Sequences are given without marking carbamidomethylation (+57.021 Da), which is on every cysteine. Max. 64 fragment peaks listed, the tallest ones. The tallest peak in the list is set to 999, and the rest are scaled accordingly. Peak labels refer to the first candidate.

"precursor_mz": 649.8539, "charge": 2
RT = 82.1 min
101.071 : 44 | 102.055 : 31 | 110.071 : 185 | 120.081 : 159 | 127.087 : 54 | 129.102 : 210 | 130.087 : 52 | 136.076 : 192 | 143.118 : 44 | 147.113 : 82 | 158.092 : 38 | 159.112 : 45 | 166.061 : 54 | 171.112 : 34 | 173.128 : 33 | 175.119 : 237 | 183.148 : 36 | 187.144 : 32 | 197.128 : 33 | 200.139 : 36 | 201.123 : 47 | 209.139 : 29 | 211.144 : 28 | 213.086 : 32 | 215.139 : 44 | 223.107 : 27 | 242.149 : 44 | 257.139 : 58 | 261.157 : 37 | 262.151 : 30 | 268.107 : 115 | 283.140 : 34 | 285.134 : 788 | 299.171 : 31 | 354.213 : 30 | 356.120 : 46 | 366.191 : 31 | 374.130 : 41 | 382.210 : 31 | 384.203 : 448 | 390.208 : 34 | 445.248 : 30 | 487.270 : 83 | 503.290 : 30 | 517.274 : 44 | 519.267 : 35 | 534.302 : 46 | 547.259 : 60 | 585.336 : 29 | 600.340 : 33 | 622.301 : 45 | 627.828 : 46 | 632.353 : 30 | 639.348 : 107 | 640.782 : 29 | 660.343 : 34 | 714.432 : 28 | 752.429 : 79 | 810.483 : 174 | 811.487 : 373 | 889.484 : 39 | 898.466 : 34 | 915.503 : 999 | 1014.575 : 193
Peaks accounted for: y1 (175.12); y4 (534.30); y8 (915.50); y9 (1014.58); b2 (285.13); b3 (384.20); y1-NH3 (158.09); y4-NH3 (517.27); b3-H2O (366.19); a2 (257.14); int. VP (197.13); int. PAN (283.14); int. VPAN (382.21); H immonium (110.07); F immonium (120.08); Y immonium (136.08)
Ranking: {"FHVPANVPYVR": 0.90}
Modifications: none
Calculated mass: 1297.6931 Da
Precursor error: +0.1 ppm
Share of listed intensity explained: 56%
Cleavages seen: 4 of 10
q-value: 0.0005
Protein's organism: Mus musculus

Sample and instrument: Material from Mus musculus was analysed. The sample: genotype: wild type; material: lung; extract: integral membrane fraction (carbonate-extracted); time: adult. Digested with trypsin.